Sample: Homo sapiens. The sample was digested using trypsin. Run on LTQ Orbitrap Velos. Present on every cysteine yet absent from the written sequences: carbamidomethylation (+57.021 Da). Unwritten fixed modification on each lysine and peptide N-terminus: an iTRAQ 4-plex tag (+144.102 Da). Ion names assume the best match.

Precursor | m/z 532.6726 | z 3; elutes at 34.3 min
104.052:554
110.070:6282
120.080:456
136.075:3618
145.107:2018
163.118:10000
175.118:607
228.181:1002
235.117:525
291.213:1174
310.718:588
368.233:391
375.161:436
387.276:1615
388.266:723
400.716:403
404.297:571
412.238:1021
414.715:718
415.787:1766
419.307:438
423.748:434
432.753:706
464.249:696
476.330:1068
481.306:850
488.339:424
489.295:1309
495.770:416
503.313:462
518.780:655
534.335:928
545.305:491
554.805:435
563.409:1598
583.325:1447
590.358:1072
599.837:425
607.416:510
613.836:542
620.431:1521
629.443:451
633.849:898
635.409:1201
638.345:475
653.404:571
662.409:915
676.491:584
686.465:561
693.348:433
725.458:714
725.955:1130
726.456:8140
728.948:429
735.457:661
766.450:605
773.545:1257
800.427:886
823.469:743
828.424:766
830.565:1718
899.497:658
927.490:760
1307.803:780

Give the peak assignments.
104.052 imm. M, 120.080 imm. F, 145.107 tag ion, 291.213 y1, 387.276 y4²⁺, 412.238 b5²⁺, 415.787 y5²⁺, 481.306 y6²⁺, 488.339 b2, 563.409 y2, 590.358 y8²⁺, 607.416 a3, 635.409 b3, 653.404 b8²⁺, 676.491 y3, 766.450 b4, 773.545 y4, 823.469 b5, 830.565 y5

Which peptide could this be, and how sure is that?
KAFMGPLKK (0.90)

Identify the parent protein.
Large ribosomal subunit protein uL3 (RPL3, P39023), residues 386 to 394.

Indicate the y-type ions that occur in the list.
y1, y2, y3, y4, y5, y6 and y8.

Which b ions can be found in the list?
b2, b3, b4, b5 and b8.